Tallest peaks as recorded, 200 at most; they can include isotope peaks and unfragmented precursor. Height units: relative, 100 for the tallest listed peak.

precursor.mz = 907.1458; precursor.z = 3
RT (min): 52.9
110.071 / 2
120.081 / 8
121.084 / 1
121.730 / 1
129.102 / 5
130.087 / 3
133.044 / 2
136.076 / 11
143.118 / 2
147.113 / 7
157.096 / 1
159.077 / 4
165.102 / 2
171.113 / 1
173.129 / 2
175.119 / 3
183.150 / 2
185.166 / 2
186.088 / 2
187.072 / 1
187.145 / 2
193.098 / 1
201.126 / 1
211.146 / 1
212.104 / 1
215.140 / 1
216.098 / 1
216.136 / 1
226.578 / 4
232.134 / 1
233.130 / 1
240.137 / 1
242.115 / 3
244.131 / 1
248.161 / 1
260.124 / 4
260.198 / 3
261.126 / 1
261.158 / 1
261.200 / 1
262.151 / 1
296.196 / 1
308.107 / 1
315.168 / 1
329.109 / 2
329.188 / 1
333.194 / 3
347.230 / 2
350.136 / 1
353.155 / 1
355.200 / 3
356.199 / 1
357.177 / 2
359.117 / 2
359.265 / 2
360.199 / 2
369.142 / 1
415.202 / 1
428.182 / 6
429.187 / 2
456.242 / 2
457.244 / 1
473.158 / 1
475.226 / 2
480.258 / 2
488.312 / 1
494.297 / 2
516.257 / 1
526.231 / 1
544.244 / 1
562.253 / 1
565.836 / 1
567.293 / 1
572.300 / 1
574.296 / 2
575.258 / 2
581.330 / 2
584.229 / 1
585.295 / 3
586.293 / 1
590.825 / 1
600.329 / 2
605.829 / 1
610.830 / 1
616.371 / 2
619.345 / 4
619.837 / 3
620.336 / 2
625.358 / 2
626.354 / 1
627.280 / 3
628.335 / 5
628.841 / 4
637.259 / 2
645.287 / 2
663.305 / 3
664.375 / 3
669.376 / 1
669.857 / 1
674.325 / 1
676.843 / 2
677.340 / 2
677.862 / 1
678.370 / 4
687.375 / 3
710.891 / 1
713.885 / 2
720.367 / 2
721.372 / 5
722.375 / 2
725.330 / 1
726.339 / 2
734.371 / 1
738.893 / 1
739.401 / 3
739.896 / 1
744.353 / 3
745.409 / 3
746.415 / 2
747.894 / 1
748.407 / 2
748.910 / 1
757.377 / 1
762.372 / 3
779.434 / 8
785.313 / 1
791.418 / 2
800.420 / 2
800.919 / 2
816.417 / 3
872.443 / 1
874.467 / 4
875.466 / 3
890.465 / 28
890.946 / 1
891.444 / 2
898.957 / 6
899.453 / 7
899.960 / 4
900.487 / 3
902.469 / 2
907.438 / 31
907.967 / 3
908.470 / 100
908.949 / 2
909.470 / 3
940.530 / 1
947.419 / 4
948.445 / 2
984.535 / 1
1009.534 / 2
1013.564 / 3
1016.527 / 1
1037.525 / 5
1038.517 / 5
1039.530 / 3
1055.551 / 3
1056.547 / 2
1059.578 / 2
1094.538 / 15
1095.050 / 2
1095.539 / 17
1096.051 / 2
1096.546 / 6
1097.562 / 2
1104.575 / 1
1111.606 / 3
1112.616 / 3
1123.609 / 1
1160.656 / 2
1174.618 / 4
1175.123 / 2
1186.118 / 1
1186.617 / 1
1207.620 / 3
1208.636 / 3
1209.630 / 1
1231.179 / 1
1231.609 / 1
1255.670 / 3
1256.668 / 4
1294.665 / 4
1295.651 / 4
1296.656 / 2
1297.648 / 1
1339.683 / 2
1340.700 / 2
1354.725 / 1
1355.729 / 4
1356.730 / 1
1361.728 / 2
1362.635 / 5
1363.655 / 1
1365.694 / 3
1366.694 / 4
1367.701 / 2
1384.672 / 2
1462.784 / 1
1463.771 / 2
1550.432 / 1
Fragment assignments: 1095.54 y9 iso1 | 1094.54 y9 | 136.08 immonium Y | 147.11 y1 | 1096.55 y9 iso2 | 129.10 y1-H2O | 1037.53 y8 | 628.34 b13++ | 1256.67 b13 iso1 | 260.12 b3 | 159.08 b2 | 1294.67 y11 | 874.47 y7 | 1366.69 y12 iso1 | 628.84 b13++ iso1 | 260.20 y2 | 1255.67 b13 | 242.12 b3-H2O | 1112.62 b11 iso1 | 585.30 b6-H2O | 1365.69 y12 | 130.09 y1-NH3 | 875.47 y7 iso1 | 745.41 y6 | 816.42 b8 | 1207.62 y10 | 355.20 b4-H2O | 1111.61 b11 | 456.24 b5-H2O | 357.18 int. QEV | 1367.70 y12 iso2 | 748.41 b16-NH3++ | 359.27 y3 | 616.37 y5 | 746.42 y6 iso1 | 1354.73 b14 | 590.83 b12-H2O++ | 350.14 int. GYE | 315.17 int. SGVA | 457.24 b5-H2O iso1 | 1123.61 y21++ | 261.20 y2 iso1 | 488.31 y4 | 244.13 int. VSG | 747.89 b16-H2O++ | 677.86 b14++ | 748.91 b16-NH3++ iso1 | 586.29 b6-H2O iso1 | 232.13 a3 | 261.13 b3 iso1 | 296.20 int. PVV
Candidates, best first:
1) TGTLTEGRPVVSGVASLGYEEQEVLK, probability 99%
PTMs: none
Elemental formula: C118H195N31O42
Calculated monoisotopic mass: 2718.4076 Da
Share of listed intensity explained: 27%
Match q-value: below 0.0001
Precursor neutral mass: 2718.416 Da

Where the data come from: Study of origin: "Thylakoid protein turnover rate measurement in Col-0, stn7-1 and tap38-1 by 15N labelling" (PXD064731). The sample under study is from Arabidopsis thaliana. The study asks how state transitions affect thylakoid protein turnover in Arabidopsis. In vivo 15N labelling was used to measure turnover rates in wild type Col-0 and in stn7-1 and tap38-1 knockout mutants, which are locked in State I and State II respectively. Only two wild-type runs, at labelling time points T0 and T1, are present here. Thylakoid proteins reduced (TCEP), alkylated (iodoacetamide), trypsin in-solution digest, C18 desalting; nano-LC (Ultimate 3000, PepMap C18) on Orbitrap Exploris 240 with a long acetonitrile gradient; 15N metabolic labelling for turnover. Recorded for this sample: strain: Col-0; genotype: wild type; treatment: 15N metabolic labelling. enzyme=trypsin. Peptides were fragmented with HCD and the spectra were recorded on Orbitrap Exploris 240.